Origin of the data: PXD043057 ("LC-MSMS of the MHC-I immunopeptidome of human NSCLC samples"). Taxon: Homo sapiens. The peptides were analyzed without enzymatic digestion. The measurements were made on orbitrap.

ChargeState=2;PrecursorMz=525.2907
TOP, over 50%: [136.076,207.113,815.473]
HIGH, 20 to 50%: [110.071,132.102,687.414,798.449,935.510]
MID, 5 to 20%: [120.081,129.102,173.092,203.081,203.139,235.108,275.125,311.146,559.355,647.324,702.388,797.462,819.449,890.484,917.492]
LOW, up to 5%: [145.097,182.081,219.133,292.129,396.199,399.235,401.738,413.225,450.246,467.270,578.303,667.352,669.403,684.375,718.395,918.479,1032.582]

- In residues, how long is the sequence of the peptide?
  Number of residues: 9.

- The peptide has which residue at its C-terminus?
  Leucine or isoleucine (L/I).

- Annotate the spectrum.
  y(1) = 132.102 | imm(Y) = 136.076 | TA-CO internal = 145.097 | TA internal = 173.092 | y(2) = 203.139 | a(2) = 207.113 | b(2) = 235.108 | YQ internal = 292.129 | y(7)-H2O++ = 399.235 | QQR internal = 413.225 | y(5) = 559.355 | b(5) = 647.324 | y(6)-H2O = 669.403 | y(6) = 687.414 | y(7)-H2O = 797.462 | y(7)-NH3 = 798.449 | y(7) = 815.473 | a(8) = 890.484 | b(8) = 918.479

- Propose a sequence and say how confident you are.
  AYQQRVTAL [very high, 99%]